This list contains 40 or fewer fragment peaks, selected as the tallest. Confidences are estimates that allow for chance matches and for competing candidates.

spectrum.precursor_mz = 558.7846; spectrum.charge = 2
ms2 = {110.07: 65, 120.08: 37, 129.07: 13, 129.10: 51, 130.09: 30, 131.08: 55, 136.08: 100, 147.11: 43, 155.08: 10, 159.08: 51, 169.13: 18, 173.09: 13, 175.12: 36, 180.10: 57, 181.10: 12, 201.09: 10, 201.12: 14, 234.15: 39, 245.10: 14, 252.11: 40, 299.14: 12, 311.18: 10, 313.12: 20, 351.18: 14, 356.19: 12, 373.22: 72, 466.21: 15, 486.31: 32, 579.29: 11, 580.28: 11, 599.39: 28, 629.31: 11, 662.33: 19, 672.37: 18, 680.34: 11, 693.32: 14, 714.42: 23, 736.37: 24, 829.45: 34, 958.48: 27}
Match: SAEDDLLPTR
Estimated confidence: almost certain
Other contenders: nothing close
Chemical formula: C46H77N13O19 | Calculated monoisotopic mass: 1115.5459 Da | Precursor error: +7.9 ppm | Observed mass: 1115.555 Da | Order not fixed by the main ion series: S1-A2, P8-T9
Fragment annotation: 131.08: a2, 159.08: b2, 175.12: y1, 356.19: y3-17, 373.22: y3, 486.31: y4, 599.39: y5, 714.42: y6, 829.45: y7, 958.48: y8

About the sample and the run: Proteins were digested with trypsin. Instrument: Q Exactive HF-X, HCD.